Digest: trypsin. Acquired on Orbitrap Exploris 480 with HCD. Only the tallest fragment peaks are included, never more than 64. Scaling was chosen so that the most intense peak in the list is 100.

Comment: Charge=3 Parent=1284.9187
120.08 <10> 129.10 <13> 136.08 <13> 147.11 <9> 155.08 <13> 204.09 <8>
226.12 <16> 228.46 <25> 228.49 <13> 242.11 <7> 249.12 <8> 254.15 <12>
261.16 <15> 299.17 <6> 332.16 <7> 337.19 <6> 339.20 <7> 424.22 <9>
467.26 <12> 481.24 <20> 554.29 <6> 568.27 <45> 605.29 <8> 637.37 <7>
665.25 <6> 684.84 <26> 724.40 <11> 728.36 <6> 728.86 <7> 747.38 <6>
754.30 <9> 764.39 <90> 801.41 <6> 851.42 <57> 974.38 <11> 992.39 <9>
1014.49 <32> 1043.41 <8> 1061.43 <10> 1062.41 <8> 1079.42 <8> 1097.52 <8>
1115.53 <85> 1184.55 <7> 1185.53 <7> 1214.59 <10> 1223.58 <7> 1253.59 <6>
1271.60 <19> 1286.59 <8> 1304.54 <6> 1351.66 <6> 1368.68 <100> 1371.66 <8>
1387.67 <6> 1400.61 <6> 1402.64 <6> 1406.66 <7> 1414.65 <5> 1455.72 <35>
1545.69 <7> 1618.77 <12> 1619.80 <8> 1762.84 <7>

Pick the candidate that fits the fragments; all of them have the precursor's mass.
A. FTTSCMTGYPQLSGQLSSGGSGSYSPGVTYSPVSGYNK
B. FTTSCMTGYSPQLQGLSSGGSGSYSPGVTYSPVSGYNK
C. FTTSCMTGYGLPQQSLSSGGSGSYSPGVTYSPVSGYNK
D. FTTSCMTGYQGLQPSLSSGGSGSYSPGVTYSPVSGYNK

Answer: B (FTTSCMTGYSPQLQGLSSGGSGSYSPGVTYSPVSGYNK). Matched b and y fragment ions: 18 for A, 22 for B, 18 for C and 18 for D.

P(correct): 99%
Fragment ions: 120.08 = imm(F) | 129.10 = y1-H2O | 136.08 = imm(Y) | 147.11 = y1 | 155.08 = int(PG) | 226.12 = int(PQ) | 242.11 = int(SPG) | 249.12 = b2 | 254.15 = int(PGV) | 261.16 = y2 | 299.17 = int(LQG) | 332.16 = b3-H2O | 339.20 = int(PQL) | 424.22 = y3 | 467.26 = int(PQLQ) | 481.24 = y4 | 568.27 = y5 | 605.29 = int(PGVTYS) | 637.37 = int(PQLQGL) | 684.84 = y13++ | 728.36 = y14++ | 728.86 = y14++ M+1 | 747.38 = y7-NH3 | 754.30 = b7-H2O | 764.39 = y7 | 851.42 = y8 | 974.38 = b9-H2O | 992.39 = b9 | 1014.49 = y9 | 1079.42 = b10 | 1097.52 = y10-H2O | 1115.53 = y10 | 1214.59 = y11 | 1304.54 = b12 | 1351.66 = y13-NH3 | 1368.68 = y13 | 1387.67 = y28++ | 1455.72 = y14 | 1545.69 = b14 | 1618.77 = y15 | 1762.84 = y17